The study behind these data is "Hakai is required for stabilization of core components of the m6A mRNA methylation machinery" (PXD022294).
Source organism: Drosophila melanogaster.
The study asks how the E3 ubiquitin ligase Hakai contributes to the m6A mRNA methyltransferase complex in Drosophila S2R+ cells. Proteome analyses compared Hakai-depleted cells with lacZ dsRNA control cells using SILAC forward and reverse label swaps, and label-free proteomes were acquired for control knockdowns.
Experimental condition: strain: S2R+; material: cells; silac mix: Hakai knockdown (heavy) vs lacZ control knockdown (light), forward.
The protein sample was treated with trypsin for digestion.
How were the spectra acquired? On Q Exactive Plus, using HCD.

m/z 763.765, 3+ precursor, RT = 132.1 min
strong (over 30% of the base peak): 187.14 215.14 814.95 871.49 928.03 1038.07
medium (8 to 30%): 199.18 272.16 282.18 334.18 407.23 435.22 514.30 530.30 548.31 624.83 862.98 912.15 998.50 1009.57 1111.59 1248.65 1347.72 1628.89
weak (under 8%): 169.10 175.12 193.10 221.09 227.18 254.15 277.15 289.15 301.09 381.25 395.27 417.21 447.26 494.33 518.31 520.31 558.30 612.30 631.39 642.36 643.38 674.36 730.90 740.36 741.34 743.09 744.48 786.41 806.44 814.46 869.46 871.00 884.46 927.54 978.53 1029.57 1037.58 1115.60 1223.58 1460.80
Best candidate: TLGYILPAIVHINNQQPLQ[Deamidated]R [very likely, 95%]
Monoisotopic mass: 2288.2641 Da
Explained intensity: 91%
Observed mass: 2288.273 Da
Order taken from the database: T1-L2, P7-A8, N14-Q15, P17-Q19
Ions assigned:
169.10 int(PA)
175.12 y1
187.14 a2
193.10 int(GY-28)
199.18 int(IL-28)
215.14 b2
221.09 int(GY)
227.18 int(IL)
254.15 b3-18
272.16 b3
277.15 int(YI)
282.18 int(LPA)
334.18 int(LGY)
381.25 int(PAIV)
395.27 int(ILPA)
407.23 a4
417.21 b4-18
435.22 b4
447.26 int(LGYI)
514.30 y4
518.31 int(PAIVH)
520.31 a5
530.30 b5-18
548.31 b5
624.83 y10^2
631.39 int(PAIVHI)
642.36 y5
643.38 b6-18
674.36 y11^2
730.90 y12^2
806.44 y14-17^2
814.95 y14^2
862.98 y15-17^2
871.49 y15^2
884.46 y7
928.03 y16^2
998.50 y8
1009.57 y17^2
1029.57 y18-17^2
1038.07 y18^2
1111.59 y9
1248.65 y10
1347.72 y11
1460.80 y12
1628.89 y14